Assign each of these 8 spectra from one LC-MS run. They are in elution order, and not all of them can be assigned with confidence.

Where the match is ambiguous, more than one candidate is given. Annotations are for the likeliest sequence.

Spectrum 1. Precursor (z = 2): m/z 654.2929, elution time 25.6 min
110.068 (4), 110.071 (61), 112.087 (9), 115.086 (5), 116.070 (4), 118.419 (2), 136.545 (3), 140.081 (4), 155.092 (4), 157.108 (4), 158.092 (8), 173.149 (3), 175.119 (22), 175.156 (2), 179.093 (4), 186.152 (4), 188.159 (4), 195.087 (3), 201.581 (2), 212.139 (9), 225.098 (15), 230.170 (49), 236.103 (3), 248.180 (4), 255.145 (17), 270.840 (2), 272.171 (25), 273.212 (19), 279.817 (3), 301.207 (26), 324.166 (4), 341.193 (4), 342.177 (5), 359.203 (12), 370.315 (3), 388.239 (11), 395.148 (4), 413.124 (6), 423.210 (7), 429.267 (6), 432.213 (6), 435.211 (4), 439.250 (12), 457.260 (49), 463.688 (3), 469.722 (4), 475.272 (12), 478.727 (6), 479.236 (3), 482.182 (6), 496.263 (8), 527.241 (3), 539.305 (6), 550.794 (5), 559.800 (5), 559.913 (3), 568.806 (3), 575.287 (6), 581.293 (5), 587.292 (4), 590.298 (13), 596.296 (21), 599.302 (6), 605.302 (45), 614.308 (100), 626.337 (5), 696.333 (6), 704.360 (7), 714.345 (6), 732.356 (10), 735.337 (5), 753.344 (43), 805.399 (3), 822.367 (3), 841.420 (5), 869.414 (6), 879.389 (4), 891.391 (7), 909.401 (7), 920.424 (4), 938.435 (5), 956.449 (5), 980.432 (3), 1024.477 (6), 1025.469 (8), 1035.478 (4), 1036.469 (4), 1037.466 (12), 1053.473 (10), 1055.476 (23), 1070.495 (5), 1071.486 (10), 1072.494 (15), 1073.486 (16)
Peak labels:
mz,ion
175.119,y1 +R
272.171,y2 +P
359.203,y3 +S
496.263,y4 +H
753.344,y6 +PC[Carbamidomethyl]
301.207,b1 +[TMT6plex]-A
388.239,b2 +S
157.108,y1-H2O
158.092,y1-NH3
255.145,y2-NH3
341.193,y3-H2O
342.177,y3-NH3
479.236,y4-NH3
735.337,y6-H2O
822.367,y7-H3PO4
909.401,y8-H3PO4
457.260,b3-H3PO4
714.345,b5-H3PO4
938.435,b7-H3PO4
469.722,b7-H3PO4^2
1035.478,b8-H3PO4
273.212,a1
527.241,a3
605.302,p-H3PO4^2
225.098,int(HS)
395.148,int(PC[Carbamidomethyl]H)
482.182,int(PC[Carbamidomethyl]HS)
110.071,immonium H
112.087,immonium R-NH3
230.170,intact tag
ID: [TMT6plex]-ASS[Phospho]PC[Carbamidomethyl]HSPR
Chance of being right: 98%

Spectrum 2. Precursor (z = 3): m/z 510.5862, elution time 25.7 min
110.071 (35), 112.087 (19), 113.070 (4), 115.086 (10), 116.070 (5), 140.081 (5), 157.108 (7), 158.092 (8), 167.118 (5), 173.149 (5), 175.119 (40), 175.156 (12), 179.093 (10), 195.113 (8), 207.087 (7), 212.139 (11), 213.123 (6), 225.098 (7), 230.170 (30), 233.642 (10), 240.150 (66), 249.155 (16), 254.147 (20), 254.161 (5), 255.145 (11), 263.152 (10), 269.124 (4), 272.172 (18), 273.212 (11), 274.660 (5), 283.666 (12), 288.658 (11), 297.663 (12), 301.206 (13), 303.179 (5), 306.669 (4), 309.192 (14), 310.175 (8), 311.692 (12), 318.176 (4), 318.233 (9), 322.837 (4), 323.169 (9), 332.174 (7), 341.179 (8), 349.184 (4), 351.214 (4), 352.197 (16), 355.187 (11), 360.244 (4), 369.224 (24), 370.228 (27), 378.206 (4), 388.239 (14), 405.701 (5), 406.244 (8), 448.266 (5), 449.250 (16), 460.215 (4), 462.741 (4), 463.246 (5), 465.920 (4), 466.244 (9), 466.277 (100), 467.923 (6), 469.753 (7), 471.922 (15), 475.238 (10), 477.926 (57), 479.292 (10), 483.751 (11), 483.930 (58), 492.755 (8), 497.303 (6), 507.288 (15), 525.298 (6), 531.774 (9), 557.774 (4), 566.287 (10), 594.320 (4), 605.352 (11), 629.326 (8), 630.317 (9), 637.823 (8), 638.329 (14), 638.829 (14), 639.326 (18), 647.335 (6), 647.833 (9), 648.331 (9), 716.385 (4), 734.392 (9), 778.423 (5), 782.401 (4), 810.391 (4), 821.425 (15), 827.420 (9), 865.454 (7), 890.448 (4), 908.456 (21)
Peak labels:
mz,ion
175.119,y1 +R
272.172,y2 +P
369.224,y3 +P
466.277,y4 +P
233.642,y4^2
311.692,y5^2 +R
463.246,y8^2 +SSE
531.774,y9^2 +H
301.206,b1 +[TMT6plex]-A
157.108,y1-H2O
158.092,y1-NH3
254.161,y2-H2O
255.145,y2-NH3
351.214,y3-H2O
352.197,y3-NH3
448.266,y4-H2O
449.250,y4-NH3
605.352,y5-NH3
303.179,y5-NH3^2
734.392,y6-NH3
821.425,y7-NH3
908.456,y8-NH3
566.287,y10-H3PO4^2
370.228,b2-H3PO4
507.288,b3-H3PO4
254.147,b3-H3PO4^2
594.320,b4-H3PO4
297.663,b4-H3PO4^2
341.179,b5-H3PO4^2
810.391,b6-H3PO4
405.701,b6-H3PO4^2
483.751,b7-H3PO4^2
629.326,b10-H3PO4^2
273.212,a1
477.926,p-H3PO4^3
167.118,int(PP-CO)
195.113,int(PP)
207.087,int(HS-H2O)
225.098,int(HS)
460.215,int(SSER)
110.071,immonium H
112.087,immonium R-NH3
230.170,intact tag
ID: [TMT6plex]-AS[Phospho]HSSERPPPR
Chance of being right: 65%
Alternative assignments: [TMT6plex]-ASHS[Phospho]SERPPPR (30%)
The fragments leave the site open.

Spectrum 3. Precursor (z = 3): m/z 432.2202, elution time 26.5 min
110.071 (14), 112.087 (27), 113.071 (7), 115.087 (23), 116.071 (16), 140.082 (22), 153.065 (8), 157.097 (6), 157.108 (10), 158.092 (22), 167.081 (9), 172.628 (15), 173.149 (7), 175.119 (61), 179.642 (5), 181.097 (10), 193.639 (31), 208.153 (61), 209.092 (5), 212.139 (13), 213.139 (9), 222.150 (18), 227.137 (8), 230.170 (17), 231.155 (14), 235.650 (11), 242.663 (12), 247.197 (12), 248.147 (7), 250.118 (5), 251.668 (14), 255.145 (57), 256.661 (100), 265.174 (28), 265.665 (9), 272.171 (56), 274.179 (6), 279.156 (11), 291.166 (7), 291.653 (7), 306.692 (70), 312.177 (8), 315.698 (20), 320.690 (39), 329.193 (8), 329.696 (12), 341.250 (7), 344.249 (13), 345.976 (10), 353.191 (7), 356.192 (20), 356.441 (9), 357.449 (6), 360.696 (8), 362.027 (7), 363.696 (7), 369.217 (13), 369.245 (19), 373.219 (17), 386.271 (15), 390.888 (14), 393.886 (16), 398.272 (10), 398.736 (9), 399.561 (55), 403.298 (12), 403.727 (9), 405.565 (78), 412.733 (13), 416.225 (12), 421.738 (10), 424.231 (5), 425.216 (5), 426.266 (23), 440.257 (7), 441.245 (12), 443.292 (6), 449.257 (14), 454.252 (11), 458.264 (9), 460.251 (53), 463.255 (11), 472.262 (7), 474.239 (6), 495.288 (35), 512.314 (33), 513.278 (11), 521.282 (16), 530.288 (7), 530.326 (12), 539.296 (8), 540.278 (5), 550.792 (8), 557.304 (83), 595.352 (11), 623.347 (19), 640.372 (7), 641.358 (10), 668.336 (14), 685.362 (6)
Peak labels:
mz,ion
175.119,y1 +R
272.171,y2 +P
373.219,y3 +T
460.251,y4 +S
557.304,y5 +P
279.156,y5^2
685.362,y6 +Q
386.271,b1 +[TMT6plex]-R
193.639,b1^2
443.292,b2 +G
222.150,b2^2
157.108,y1-H2O
158.092,y1-NH3
255.145,y2-NH3
356.192,y3-NH3
539.296,y5-H2O
540.278,y5-NH3
668.336,y6-NH3
426.266,b2-NH3
512.314,b3-H3PO4
256.661,b3-H3PO4^2
640.372,b4-H3PO4
320.690,b4-H3PO4^2
369.217,b5-H3PO4^2
412.733,b6-H3PO4^2
463.255,b7-H3PO4^2
399.561,p-H3PO4^3
112.087,immonium R-NH3
230.170,intact tag
ID: [TMT6plex]-RGS[Phospho]QPSTPR
Chance of being right: 99%

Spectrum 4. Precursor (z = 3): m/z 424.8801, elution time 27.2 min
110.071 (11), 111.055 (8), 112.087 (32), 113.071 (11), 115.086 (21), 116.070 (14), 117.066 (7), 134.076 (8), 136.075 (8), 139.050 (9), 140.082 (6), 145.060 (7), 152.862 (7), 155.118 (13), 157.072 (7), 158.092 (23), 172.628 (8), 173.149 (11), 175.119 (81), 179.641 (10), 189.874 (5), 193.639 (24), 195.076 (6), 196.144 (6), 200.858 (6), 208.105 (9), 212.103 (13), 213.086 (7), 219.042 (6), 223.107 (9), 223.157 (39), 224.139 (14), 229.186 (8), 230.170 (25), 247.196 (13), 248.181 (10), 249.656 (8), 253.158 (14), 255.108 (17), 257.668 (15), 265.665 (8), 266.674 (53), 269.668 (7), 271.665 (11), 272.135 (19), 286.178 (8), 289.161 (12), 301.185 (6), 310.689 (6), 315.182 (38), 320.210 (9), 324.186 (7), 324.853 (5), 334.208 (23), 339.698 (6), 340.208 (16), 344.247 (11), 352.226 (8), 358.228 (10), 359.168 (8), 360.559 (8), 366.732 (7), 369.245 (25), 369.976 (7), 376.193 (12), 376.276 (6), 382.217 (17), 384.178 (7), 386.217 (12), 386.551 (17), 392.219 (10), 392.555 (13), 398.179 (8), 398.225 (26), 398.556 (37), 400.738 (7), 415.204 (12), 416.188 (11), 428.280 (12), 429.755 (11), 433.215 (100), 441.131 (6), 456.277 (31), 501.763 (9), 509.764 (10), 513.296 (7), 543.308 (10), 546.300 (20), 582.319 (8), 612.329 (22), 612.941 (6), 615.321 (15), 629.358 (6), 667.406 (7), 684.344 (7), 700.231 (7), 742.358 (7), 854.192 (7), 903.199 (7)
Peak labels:
mz,ion
175.119,y1 +R
289.161,y2 +N
376.193,y3 +S
433.215,y4 +G
546.300,y5 +L
193.639,b1^2 +[TMT6plex]-R
158.092,y1-NH3
272.135,y2-NH3
359.168,y3-NH3
415.204,y4-H2O
416.188,y4-NH3
208.105,y4-H2O^2
615.321,y6-H3PO4
456.277,b2-NH3
543.308,b3-NH3
271.665,b3-H2O^2
629.358,b4-H3PO4
315.182,b4-H3PO4^2
392.219,p-H3PO4^3
112.087,immonium R-NH3
230.170,intact tag
392.555,p-H3PO4^3 isotope
ID: [TMT6plex]-RSSS[Phospho]LGSNR
Chance of being right: 75%
Alternative assignments: [TMT6plex]-RSS[Phospho]SLGSNR (20%)
The fragments leave the site open.

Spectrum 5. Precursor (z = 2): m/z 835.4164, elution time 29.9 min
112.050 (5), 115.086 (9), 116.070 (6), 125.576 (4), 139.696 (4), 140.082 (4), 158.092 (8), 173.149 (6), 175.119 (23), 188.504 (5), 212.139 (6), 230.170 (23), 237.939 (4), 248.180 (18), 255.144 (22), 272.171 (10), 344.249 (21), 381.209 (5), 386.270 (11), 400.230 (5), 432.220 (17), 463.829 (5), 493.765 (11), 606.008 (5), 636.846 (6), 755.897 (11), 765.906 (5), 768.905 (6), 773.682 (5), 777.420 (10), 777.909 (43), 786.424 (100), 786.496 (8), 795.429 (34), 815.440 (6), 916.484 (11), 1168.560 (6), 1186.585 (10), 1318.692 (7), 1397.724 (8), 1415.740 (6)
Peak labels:
mz,ion
175.119,y1 +R
272.171,y2 +P
400.230,y3 +Q
815.440,y7
916.484,y8 +T
386.270,b1 +[TMT6plex]-R
158.092,y1-NH3
255.144,y2-NH3
1186.585,y11-H3PO4
493.765,b7-H3PO4^2
1397.724,b11-H3PO4
786.424,p-H3PO4^2
230.170,intact tag
ID: [TMT6plex]-RSNS[Phospho]TTQVSQPR
Chance of being right: 50%
Alternative assignments: [TMT6plex]-RS[Phospho]NSTTQVSQPR (40%)
The fragments leave the site open.

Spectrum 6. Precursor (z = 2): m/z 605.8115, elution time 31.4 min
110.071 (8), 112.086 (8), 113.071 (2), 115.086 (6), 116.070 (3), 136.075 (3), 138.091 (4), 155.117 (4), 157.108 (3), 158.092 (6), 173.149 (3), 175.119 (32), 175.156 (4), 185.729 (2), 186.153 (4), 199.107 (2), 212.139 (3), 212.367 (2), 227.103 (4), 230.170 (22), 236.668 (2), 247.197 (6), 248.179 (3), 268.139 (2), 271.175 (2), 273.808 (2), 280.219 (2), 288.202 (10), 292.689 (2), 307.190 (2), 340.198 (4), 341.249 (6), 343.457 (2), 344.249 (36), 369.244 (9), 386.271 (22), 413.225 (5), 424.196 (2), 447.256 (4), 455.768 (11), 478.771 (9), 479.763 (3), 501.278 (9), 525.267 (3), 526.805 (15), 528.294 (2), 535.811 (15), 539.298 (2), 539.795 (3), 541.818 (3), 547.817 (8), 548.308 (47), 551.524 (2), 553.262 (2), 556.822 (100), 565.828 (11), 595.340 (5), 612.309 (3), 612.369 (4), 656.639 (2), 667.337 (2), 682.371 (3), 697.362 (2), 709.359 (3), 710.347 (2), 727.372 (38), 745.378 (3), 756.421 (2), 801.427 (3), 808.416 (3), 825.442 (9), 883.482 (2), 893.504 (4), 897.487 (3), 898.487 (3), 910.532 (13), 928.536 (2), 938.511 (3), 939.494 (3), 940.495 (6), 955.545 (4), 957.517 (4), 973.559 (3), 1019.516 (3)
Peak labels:
mz,ion
175.119,y1 +R
288.202,y2 +I
386.271,b1 +[TMT6plex]-R
612.369,b3 +PE
756.421,b5 +SG
157.108,y1-H2O
158.092,y1-NH3
271.175,y2-NH3
501.278,y5-H3PO4
727.372,y7-H3PO4
595.340,b3-NH3
682.371,b4-NH3
825.442,b6-H3PO4
413.225,b6-H3PO4^2
556.822,p-H3PO4^2
112.086,immonium R-NH3
230.170,intact tag
ID: [TMT6plex]-RPESGS[Phospho]IR
Chance of being right: 98%

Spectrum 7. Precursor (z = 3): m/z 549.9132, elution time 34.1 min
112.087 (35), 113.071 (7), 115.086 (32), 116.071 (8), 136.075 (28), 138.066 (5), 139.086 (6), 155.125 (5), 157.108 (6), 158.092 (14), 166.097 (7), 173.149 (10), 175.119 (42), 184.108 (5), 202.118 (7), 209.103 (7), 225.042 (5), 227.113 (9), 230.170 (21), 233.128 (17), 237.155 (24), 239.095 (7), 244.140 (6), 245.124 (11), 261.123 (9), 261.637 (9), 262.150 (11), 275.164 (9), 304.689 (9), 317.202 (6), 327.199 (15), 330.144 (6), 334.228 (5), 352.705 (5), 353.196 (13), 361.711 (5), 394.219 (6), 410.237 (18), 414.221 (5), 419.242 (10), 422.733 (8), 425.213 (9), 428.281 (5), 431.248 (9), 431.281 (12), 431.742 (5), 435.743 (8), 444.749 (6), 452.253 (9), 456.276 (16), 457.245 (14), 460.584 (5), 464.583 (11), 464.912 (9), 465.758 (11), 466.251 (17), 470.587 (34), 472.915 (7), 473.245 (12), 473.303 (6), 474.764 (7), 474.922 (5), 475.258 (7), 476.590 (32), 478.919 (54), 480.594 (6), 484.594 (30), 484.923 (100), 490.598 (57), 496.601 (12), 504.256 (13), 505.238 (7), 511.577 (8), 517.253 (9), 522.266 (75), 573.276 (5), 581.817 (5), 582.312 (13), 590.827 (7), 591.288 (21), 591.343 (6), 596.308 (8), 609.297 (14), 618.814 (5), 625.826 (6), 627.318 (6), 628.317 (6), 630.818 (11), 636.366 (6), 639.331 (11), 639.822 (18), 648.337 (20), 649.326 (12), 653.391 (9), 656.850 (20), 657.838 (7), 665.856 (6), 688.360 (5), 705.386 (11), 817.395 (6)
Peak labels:
mz,ion
175.119,y1 +R
262.150,y2 +S
425.213,y3 +Y
522.266,y4 +P
261.637,y4^2
317.202,b1 +[TMT6plex]-S
473.303,b2 +R
237.155,b2^2
636.366,b3 +Y
157.108,y1-H2O
158.092,y1-NH3
244.140,y2-H2O
245.124,y2-NH3
504.256,y4-H2O
505.238,y4-NH3
591.288,y5-H3PO4
456.276,b2-NH3
705.386,b4-H3PO4
353.196,b4-H3PO4^2
431.248,b5-H3PO4^2
517.253,p-H3PO4^3
112.087,immonium R-NH3
136.075,immonium Y
230.170,intact tag
ID: [TMT6plex]-SRYS[Phospho]RS[Phospho]PYSR
Chance of being right: 99%

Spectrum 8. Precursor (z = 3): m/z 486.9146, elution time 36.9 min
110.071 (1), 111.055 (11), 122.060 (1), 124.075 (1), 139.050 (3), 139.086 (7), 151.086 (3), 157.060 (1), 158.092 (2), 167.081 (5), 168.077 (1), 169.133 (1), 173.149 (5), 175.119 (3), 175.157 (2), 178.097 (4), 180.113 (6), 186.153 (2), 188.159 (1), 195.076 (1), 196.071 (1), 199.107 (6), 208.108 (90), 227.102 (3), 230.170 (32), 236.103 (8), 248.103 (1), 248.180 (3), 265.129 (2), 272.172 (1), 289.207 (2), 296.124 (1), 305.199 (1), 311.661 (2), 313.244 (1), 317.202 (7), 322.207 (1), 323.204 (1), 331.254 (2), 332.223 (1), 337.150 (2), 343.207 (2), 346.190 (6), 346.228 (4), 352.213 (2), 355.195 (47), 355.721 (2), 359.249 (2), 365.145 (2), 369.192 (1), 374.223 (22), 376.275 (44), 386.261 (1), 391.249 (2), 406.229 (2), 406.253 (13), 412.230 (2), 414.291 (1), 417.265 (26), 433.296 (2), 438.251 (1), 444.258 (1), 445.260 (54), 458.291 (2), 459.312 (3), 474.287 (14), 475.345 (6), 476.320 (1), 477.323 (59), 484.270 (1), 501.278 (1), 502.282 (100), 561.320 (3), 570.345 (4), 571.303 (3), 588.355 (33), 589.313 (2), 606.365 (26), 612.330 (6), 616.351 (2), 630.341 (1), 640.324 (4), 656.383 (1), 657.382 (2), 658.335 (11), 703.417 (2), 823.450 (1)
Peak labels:
mz,ion
376.275,y1 +K[TMT6plex]
477.323,y2 +T
606.365,y3 +E
703.417,y4 +P
352.213,y4^2
317.202,b1 +[TMT6plex]-S
374.223,b2 +G
445.260,b3 +A
502.282,b4 +G
589.313,b5 +S
359.249,y1-NH3
459.312,y2-H2O
588.355,y3-H2O
343.207,y4-H2O^2
484.270,b4-H2O
571.303,b5-H2O
658.335,b6-H3PO4
289.207,a1
346.228,a2
417.265,a3
474.287,a4
561.320,a5
199.107,int(PE-CO)
227.102,int(PE)
230.170,intact tag
ID: [TMT6plex]-SGAGSS[Phospho]PETK[TMT6plex]
Chance of being right: 98%

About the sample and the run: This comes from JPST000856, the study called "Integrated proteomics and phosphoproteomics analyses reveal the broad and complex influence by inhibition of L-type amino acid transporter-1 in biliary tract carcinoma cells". In terms of species, the sample is from Homo sapiens. Cells treated with JPH203 for 1 day; proteins digested, TMT-labelled, phosphopeptides enriched by immobilized metal affinity chromatography (IMAC) or whole proteome analysed; fractionated; LC-MS/MS on Q Exactive with MS2-based TMT quantitation. The sample: strain: KKU-055; material: biliary tract cancer cells; extract: IMAC phosphopeptide enrichment. Protease for the digest: trypsin. Mass spectrometer: Q Exactive.